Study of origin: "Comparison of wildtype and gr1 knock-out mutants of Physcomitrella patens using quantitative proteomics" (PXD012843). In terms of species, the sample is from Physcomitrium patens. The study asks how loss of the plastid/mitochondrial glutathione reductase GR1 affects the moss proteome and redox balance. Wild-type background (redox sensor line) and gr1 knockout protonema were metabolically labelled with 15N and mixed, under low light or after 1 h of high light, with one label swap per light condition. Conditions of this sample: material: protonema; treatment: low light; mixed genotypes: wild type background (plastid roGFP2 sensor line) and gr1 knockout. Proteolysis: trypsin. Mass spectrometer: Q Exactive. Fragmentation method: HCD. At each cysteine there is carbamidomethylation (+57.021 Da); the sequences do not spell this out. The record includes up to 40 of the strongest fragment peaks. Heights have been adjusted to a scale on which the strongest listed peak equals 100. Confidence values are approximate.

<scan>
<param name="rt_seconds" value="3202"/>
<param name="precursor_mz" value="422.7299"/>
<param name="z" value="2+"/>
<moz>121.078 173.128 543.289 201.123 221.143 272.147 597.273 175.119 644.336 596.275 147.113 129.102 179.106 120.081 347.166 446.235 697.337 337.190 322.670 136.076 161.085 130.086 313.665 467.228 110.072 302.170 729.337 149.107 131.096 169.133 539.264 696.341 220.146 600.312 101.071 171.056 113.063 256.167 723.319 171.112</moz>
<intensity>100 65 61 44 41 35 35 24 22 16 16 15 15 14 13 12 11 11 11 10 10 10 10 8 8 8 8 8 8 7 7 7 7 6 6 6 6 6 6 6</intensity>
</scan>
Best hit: SLTPVGDR
Estimated confidence: 0.99
PTMs: none
Elemental formula: C35H61N11O13
Mass error: +0.3 ppm
Cleavages seen: 5 of 7
Source protein: Aldehyde oxidase (LOC112282929, A0A2K1KK97)
Precursor neutral mass: 843.445 Da
Identified fragments: 175.12 y1; 347.17 y3; 446.24 y4; 543.29 y5; 272.15 y5++; 644.34 y6; 322.67 y6++; 201.12 b2; 302.17 b3; 313.67 y6-H2O++; 173.13 a2